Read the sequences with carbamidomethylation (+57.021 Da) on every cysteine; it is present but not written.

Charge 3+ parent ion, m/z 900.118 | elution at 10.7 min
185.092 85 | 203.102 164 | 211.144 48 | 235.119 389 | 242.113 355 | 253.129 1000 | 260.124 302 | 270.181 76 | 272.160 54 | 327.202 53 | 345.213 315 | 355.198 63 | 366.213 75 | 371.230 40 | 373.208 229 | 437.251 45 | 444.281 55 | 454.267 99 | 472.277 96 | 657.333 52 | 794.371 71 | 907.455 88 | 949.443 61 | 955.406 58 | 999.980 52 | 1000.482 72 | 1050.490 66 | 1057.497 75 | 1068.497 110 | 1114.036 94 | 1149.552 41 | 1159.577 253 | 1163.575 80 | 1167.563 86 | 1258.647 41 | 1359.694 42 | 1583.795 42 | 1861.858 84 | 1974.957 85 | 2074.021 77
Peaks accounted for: 185.092 [b2-18]; 203.102 [b2]; 211.144 [int(PI)]; 235.119 [y2-18]; 242.113 [b3-18]; 253.129 [y2]; 260.124 [b3]; 270.181 [int(GIV)]; 272.160 [int(TGI)]; 345.213 [a4]; 355.198 [b4-18]; 366.213 [y3]; 371.230 [int(TGIV)]; 373.208 [b4]; 437.251 [y4]; 444.281 [a5]; 454.267 [b5-18]; 472.277 [b5]; 657.333 [y6]; 949.443 [y8]; 999.980 [y19^2+]; 1000.482 [y19^2+ 13C]; 1057.497 [y20^2+]; 1114.036 [y21^2+]; 1159.577 [y10]; 1163.575 [y22^2+]; 1258.647 [y11]; 1359.694 [y12]; 1583.795 [y14]
Peptide call: TTGIVLDSGDGVSHTVPIYEGYALPH (high)
Mods: none | Molecular formula: C121H184N30O40 | Explained intensity: 84% | Bond coverage: 15 of 25 | Order taken from the database: S8-V12, S13-H14, P17-I18, Y19-E20, G21-Y22, P25-H26

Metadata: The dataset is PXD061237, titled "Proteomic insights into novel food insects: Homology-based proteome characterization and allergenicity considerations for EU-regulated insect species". Experimental condition: material: dried whole insect powder. The protein sample was treated with trypsin for digestion. The instrument in this experiment was Q Exactive HF.